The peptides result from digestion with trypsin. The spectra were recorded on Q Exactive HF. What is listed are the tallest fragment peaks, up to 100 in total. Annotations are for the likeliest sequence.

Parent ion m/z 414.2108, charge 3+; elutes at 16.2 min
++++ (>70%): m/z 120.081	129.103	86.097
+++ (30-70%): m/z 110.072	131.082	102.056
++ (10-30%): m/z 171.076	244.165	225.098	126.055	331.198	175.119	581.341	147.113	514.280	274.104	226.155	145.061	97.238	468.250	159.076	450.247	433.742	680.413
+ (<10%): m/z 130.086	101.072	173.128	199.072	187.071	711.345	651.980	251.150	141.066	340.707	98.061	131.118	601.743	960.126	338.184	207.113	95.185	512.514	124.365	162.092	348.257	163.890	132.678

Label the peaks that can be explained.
[(86.097, "L/I immonium"), (102.056, "a1"), (110.072, "H immonium"), (129.103, "y1-H2O"), (130.086, "y1-NH3"), (147.113, "y1"), (199.072, "b2-H2O"), (226.155, "y2-H2O"), (244.165, "y2"), (274.104, "internal SGE"), (331.198, "y3"), (338.184, "internal LHS"), (340.707, "y6++"), (433.742, "y8++"), (450.247, "y4-H2O"), (468.250, "y4"), (581.341, "y5"), (680.413, "y6")]

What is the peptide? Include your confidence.
ESASGEVLHSPK
Confidence: 0.99
Also possible: none close

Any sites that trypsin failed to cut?
No missed cleavages.